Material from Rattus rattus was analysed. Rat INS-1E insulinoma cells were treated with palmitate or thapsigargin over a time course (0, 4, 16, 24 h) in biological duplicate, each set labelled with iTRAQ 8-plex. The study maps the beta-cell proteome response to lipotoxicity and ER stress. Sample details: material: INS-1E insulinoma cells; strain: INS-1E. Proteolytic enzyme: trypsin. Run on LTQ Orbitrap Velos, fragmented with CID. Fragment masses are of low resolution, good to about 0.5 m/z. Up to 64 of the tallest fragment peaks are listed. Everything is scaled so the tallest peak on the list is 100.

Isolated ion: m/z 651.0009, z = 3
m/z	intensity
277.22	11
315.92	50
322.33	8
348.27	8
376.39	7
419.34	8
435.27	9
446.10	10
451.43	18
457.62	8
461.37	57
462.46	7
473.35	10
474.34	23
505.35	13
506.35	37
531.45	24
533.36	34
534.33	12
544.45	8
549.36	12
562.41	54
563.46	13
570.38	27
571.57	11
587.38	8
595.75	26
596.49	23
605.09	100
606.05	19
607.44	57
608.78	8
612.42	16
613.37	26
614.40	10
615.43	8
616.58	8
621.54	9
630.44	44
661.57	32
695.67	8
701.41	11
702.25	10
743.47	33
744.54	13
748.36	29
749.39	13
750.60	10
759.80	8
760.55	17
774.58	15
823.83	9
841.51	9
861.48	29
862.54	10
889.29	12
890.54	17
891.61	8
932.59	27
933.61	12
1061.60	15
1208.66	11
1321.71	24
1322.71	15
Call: (itraq8)-GVTPDSAEM(ox)LPPNFR
Chance of being right: 99%
PTMs: an iTRAQ 8-plex tag on the N-terminus and oxidation on M9
Bond coverage: 11 of 14
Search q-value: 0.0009
Measured neutral mass: 1949.981 Da
Assigned peaks:
- y5^2+, 315.92
- y2, 322.33
- y3-NH3, 419.34
- y7^2+, 446.10
- b2, 461.37
- b2 isotope, 462.46
- b8^2+, 531.45
- y4, 533.36
- y4 isotope, 534.33
- b3-H2O, 544.45
- b3, 562.41
- b3 isotope, 563.46
- b9^2+, 605.09
- y5-H2O, 612.42
- y5-NH3, 613.37
- y5-NH3 isotope, 614.40
- y5, 630.44
- b10^2+, 661.57
- y12^2+, 695.67
- y6, 743.47
- y6 isotope, 744.54
- b5, 774.58
- b6, 861.48
- b6 isotope, 862.54
- b14^2+, 889.29
- y7, 890.54
- y7 isotope, 891.61
- b7, 932.59
- b7 isotope, 933.61
- b8, 1061.60
- b9, 1208.66
- b10, 1321.71
- b10 isotope, 1322.71